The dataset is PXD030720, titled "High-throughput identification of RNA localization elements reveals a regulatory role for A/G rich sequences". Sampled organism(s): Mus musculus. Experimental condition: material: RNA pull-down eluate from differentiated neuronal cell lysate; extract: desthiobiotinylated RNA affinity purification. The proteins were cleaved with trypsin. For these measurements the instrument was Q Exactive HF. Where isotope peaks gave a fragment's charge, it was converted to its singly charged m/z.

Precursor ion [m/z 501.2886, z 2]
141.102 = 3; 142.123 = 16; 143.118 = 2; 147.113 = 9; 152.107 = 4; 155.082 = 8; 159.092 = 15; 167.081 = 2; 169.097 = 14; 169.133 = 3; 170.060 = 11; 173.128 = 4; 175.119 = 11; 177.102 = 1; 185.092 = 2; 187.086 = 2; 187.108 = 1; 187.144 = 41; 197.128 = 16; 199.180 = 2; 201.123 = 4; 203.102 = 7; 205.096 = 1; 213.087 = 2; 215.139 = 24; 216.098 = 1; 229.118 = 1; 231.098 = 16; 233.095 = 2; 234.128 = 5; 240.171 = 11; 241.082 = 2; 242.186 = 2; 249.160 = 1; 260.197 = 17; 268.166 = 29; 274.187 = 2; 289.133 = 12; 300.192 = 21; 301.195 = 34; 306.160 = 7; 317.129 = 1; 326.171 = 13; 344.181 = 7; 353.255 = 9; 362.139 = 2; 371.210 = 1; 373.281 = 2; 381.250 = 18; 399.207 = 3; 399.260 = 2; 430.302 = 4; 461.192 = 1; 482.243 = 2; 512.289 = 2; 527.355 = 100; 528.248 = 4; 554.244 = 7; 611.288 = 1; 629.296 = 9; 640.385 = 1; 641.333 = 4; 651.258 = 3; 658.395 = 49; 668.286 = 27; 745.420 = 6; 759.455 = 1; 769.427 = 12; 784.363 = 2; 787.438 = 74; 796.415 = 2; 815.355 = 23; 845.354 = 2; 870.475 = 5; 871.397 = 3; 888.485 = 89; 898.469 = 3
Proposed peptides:
1. ITEMPGIIK (prob. 0.99)
Calculated mass: 1000.5627 Da
Precursor error: -0.1 ppm
Bond coverage: 8 of 8
What each peak is: y1 +K (147.113) | y2 +I (260.197) | y3 +I (373.281) | y4 +G (430.302) | y5 +P (527.355) | y6 +M (658.395) | y7 +E (787.438) | y8 +T (888.485) | b2 +IT (215.139) | b3 +E (344.181) | b6 +MPG (629.296) | y2-H2O (242.186) | y7-H2O (769.427) | y8-H2O (870.475) | b2-H2O (197.128) | b3-H2O (326.171) | b6-H2O (611.288) | a2 (187.144) | internal PG (155.082) | internal TE-CO (203.102) | internal TE-H2O (213.087) | internal TE (231.098) | internal PGI (268.166) | internal TEM (362.139) | internal PGII (381.250) | internal MPGI (399.207)